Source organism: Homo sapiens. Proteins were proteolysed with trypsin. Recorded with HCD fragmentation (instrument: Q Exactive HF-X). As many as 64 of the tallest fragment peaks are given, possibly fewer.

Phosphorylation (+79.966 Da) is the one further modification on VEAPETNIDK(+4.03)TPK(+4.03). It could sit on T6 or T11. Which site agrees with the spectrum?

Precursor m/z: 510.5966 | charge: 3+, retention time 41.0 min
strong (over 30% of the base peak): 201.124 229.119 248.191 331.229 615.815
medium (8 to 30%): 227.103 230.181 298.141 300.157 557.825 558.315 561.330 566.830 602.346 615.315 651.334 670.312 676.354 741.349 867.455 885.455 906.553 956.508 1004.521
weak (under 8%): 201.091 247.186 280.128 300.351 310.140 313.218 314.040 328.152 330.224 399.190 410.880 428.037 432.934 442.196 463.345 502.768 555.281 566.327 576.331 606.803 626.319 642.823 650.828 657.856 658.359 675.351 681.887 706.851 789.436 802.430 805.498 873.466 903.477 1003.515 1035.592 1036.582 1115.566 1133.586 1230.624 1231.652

The modification lies on T11, hence VEAPETNIDK(+4.03)T(+79.97)PK(+4.03). Placement on T11 fits y4 at 561.330, y5 at 676.354 and b7 at 741.349; placement on T6 does not.

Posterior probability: 0.99
Fragment ions: 201.124 a2, 227.103 int. PE, 229.119 b2, 230.181 y2-H2O, 248.191 y2, 280.128 int. EAP-H2O, 298.141 int. EAP, 300.157 b3, 310.140 int. PET-H2O, 328.152 int. PET, 331.229 y3-H3PO4, 399.190 int. APET, 410.880 y10^3, 442.196 int. PETN, 463.345 y4-H3PO4, 502.768 y8^2, 555.281 int. PETNI, 561.330 y4, 566.830 y10-H3PO4^2, 602.346 y11-H3PO4^2, 606.803 y10-H2O^2, 615.815 y10^2, 642.823 y11-NH3^2, 651.334 y11^2, 676.354 y5, 706.851 y12-H2O^2, 741.349 b7, 789.436 y6, 805.498 y7-H3PO4, 903.477 y7, 906.553 y8-H3PO4, 1004.521 y8, 1035.592 y9-H3PO4, 1115.566 y9-H2O, 1133.586 y9, 1230.624 y10